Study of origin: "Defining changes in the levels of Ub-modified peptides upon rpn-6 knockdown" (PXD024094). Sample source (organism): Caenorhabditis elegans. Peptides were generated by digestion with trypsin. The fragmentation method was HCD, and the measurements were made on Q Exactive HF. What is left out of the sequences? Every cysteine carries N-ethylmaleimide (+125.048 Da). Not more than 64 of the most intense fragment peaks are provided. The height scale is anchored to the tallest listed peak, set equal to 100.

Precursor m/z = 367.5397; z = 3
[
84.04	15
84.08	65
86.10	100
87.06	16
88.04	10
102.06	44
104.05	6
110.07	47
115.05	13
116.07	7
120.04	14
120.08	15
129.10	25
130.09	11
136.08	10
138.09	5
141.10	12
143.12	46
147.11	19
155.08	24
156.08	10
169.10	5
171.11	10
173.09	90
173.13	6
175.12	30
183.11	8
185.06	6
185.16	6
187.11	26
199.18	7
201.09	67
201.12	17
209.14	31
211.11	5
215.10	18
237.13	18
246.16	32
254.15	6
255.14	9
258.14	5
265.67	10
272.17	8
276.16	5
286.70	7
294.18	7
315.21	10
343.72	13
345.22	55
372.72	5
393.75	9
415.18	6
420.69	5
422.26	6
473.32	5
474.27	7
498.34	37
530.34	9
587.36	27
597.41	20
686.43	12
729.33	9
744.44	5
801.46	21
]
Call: AEVDVK[GG]VAR
ID confidence: near certain
Modified residues: a diglycine remnant of ubiquitin on K6
Calculated monoisotopic mass: 1099.5986 Da
Precursor mass error: -1.2 ppm
Backbone bonds with an ion: 7 of 8
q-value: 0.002
Source protein: Intermediate filament protein ifb-1 (ifb-1, Q19289)
Position in protein: 150-158
Order taken from the database: A1-E2
Peak identities: 84.04 Imm-E-H2O, 88.04 Imm-D, 102.06 Imm-E, 173.09 a(2), 175.12 y(1), 201.09 b(2), 246.16 y(2), 294.18 y(4)++, 343.72 y(5)++, 345.22 y(3), 415.18 b(4), 587.36 y(4), 686.43 y(5), 801.46 y(6)